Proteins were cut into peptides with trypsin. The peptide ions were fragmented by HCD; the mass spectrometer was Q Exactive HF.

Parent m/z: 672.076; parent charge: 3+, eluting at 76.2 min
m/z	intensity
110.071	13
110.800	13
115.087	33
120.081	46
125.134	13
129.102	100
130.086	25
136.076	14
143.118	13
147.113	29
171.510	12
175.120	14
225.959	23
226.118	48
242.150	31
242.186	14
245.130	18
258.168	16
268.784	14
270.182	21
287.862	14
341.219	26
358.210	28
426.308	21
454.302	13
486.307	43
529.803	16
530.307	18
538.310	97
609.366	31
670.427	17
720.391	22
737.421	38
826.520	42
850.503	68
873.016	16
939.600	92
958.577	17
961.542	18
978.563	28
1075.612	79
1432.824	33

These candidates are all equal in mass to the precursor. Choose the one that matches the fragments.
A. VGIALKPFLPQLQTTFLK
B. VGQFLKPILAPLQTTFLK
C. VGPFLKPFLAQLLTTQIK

Best fit: A
Matched b and y ions per candidate: 14 for A, 4 for B and 1 for C.

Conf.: 99%
Peak assignments: immonium F 120.081 | a(2) 129.102 | y(1)-NH3 130.086 | y(1) 147.113 | internal PQ 226.118 | internal QL 242.150 | a(3) 242.186 | internal PF 245.130 | b(3) 270.182 | b(4) 341.219 | internal PFL 358.210 | a(5) 426.308 | b(5) 454.302 | internal LKPF 486.307 | y(9)-NH3++ 529.803 | y(9)-NH3++ isotope 530.307 | y(9)++ 538.310 | y(5) 609.366 | y(6)-NH3 720.391 | y(6) 737.421 | b(8) 826.520 | y(7) 850.503 | y(15)++ 873.016 | b(9) 939.600 | y(8)-NH3 961.542 | y(8) 978.563 | y(9) 1075.612 | y(12) 1432.824